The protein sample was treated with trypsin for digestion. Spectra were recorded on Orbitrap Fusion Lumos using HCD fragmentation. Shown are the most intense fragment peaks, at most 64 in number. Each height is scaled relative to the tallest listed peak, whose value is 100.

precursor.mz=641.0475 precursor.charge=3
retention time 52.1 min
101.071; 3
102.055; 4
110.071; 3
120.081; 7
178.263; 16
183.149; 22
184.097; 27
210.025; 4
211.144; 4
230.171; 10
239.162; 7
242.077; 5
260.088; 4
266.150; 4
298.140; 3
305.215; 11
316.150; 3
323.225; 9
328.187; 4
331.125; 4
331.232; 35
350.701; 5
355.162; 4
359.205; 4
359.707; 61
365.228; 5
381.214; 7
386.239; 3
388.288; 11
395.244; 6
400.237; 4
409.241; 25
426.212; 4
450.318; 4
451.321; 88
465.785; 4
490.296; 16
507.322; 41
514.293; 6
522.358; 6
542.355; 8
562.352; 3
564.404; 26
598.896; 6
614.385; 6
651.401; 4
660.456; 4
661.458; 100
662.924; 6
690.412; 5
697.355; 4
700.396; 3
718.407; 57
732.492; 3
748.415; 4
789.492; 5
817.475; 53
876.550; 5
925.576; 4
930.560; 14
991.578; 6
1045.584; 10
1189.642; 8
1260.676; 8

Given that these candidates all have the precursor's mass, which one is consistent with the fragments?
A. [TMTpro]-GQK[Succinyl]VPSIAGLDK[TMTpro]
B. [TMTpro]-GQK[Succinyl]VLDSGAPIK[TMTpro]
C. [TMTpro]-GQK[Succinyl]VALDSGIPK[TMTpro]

Best fit: B
The number of matched b and y ions is 6 for A, 17 for B and 9 for C.

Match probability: 90%
Fragment assignments: imm(Q) = 101.07, internal PI-CO = 183.15, internal PI = 211.14, internal DSG-H2O = 242.08, internal DSG = 260.09, internal LDS-H2O = 298.14, tag ion = 305.22, internal LDS = 316.15, internal K[Succinyl]V = 328.19, internal DSGA = 331.13, y3^2 = 331.23, b3-H2O^2 = 350.70, b3^2 = 359.71, b4-H2O^2 = 400.24, b4^2 = 409.24, y1 = 451.32, b5^2 = 465.79, b2 = 490.30, b6-H2O^2 = 514.29, y2 = 564.40, y3 = 661.46, a3 = 690.41, b3-H2O = 700.40, b3 = 718.41, y4 = 732.49, b4 = 817.48, y6 = 876.55, b5 = 930.56, y7 = 991.58, b6 = 1045.58, b8 = 1189.64, b9 = 1260.68